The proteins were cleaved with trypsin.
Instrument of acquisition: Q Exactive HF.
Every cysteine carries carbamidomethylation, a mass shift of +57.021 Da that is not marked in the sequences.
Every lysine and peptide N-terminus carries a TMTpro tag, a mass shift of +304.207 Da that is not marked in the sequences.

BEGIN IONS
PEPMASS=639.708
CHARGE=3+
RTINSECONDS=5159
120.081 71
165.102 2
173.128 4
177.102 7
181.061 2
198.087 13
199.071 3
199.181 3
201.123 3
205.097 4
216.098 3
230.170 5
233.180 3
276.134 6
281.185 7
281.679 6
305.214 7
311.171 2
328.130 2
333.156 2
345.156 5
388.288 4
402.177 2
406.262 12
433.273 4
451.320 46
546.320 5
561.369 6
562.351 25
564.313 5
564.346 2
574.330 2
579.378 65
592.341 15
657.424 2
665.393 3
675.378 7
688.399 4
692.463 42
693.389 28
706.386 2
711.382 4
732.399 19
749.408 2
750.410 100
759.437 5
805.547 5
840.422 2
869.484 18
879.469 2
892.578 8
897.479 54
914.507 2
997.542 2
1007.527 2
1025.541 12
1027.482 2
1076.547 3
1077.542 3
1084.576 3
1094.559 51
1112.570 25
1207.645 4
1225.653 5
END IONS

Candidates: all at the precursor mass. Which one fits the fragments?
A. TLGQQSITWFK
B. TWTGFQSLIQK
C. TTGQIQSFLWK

B, that is, TWTGFQSLIQK. Matched b and y ions stand at 2 for A, 13 for B and 2 for C.

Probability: 99%
Peak assignments: 750.410 -> b4, 120.081 -> F immonium, 579.378 -> y2, 897.479 -> b5, 1094.559 -> b7-H2O, 451.320 -> y1, 692.463 -> y3, 693.389 -> b3, 1112.570 -> b7, 562.351 -> y2-NH3, 732.399 -> b4-H2O, 869.484 -> a5, 592.341 -> b2, 198.087 -> internal-QS-H2O, 406.262 -> b1, 1025.541 -> b6, 892.578 -> y5, 305.214 -> whole tag, 177.102 -> internal-GF-CO, 675.378 -> b3-H2O, 276.134 -> internal-FQ, 561.369 -> y2-H2O, 281.679 -> y2-NH3²⁺, 805.547 -> y4, 345.156 -> internal-WTG, 1225.653 -> b8, 205.097 -> internal-GF, 1207.645 -> b8-H2O, 173.128 -> internal-SL-CO, 216.098 -> internal-QS, 201.123 -> internal-SL, 665.393 -> a3, 1084.576 -> a7, 564.346 -> a2, 574.330 -> b2-H2O, 997.542 -> a6, 879.469 -> b5-H2O, 1007.527 -> b6-H2O, 333.156 -> internal-GFQ